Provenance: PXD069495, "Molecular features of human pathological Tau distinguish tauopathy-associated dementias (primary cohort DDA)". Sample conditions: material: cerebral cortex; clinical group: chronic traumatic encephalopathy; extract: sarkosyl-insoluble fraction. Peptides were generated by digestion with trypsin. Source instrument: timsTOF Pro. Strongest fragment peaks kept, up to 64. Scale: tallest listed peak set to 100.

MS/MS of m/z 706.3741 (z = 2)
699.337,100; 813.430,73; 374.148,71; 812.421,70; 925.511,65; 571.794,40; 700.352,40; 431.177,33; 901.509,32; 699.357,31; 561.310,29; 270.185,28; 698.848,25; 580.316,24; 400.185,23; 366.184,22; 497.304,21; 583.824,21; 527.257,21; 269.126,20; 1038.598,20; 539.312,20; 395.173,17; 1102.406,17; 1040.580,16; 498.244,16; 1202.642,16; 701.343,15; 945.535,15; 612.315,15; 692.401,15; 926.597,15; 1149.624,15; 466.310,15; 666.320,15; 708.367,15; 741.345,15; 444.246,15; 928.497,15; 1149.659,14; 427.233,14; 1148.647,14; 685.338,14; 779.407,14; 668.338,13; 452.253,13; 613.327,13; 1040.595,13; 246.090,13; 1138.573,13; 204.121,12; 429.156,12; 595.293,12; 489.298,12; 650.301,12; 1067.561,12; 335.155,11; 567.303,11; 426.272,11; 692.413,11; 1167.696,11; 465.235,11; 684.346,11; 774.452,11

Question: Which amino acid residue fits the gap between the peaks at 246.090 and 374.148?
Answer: They sit 128.058 apart, and that matches glutamine (Q) (residue mass 128.059).

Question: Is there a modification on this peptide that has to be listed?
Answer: Yes, it has propionamide on C2.

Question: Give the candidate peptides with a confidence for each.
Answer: AC[Propionamide]QLLISQHEAK
How sure: 0.99
Close rivals: none

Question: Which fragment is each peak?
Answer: b2 (246.09); b3 (374.15); y10++ (583.82); y5-NH3 (595.29); y5 (612.32); y6 (699.34); y7 (812.42); y7 M+1 (813.43); y8 (925.51); b8 (928.50); y9 (1038.60); y10-H2O (1148.65); y10-NH3 (1149.62); y10-H2O M+1 (1149.66)

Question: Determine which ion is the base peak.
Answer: Peak at m/z 699.337, assigned y6: the last 6 residues (SQHEAK), charge 1+.